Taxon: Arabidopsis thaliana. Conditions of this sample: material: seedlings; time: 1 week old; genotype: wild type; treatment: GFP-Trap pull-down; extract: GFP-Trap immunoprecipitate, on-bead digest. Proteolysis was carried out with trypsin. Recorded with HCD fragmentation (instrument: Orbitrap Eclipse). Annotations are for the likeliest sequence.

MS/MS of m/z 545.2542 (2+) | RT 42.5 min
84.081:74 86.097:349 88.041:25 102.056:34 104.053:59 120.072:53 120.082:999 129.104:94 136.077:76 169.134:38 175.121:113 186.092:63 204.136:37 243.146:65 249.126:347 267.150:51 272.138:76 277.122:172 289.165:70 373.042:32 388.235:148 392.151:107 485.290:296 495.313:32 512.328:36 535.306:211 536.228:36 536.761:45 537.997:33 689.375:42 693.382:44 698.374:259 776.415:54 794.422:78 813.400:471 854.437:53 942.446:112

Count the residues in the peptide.
It has 8 residues.

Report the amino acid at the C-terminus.
Arginine, R.

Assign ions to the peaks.
175.121 = y1+, 289.165 = y2+, 388.235 = y3+, 535.306 = y4+, 698.374 = y5+, 813.400 = y6+, 942.446 = y7+, 277.122 = b2+, 392.151 = b3+, 272.138 = y2-NH3+, 249.126 = a2+, 88.041 = imm D, 102.056 = imm E, 120.082 = imm F, 136.077 = imm Y

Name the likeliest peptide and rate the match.
1. FEDYFVNR, probability 99%